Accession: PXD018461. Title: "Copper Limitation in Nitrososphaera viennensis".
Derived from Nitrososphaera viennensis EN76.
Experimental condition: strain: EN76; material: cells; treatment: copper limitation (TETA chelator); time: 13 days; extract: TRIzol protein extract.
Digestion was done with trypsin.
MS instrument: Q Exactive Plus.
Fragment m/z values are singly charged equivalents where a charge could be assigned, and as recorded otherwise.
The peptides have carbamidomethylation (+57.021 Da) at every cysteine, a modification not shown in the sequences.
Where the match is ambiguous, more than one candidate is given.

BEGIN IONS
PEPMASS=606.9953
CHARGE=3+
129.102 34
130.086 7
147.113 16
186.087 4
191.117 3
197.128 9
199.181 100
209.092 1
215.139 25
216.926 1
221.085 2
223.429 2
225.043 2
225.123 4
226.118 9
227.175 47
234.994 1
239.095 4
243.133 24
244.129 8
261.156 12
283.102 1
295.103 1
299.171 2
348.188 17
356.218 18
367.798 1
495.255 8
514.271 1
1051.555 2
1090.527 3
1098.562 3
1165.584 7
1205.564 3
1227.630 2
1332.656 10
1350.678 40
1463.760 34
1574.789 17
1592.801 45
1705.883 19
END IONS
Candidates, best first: {"ILEIGQNGIRTEFSNK": "confident"}
PTMs: none | Formula: C79H131N23O26 | Calculated monoisotopic mass: 1817.9636 Da | Precursor error: +0.3 ppm | Share of listed intensity explained: 90% | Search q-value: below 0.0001 | Protein match: Uncharacterized protein (NVIE_026960, A0A060HND6) | Residues: 25-40 | Taxon: Nitrososphaera viennensis | Measured neutral mass: 1817.964 Da | Residues the ladder does not order: G5-N7, G8-E12
Peaks accounted for: 129.10 y1-H2O | 130.09 y1-NH3 | 147.11 y1 | 186.09 int(GQ) | 199.18 a2 | 215.14 int(LE-CO) | 225.12 int(LE-H2O) | 227.18 b2 | 243.13 int(LE) | 244.13 y2-NH3 | 261.16 y2 | 299.17 int(IGQ) | 348.19 y3 | 356.22 b3 | 495.26 y4 | 1051.56 y9 | 1332.66 y12-H2O | 1350.68 y12 | 1463.76 y13 | 1574.79 y14-H2O | 1592.80 y14 | 1705.88 y15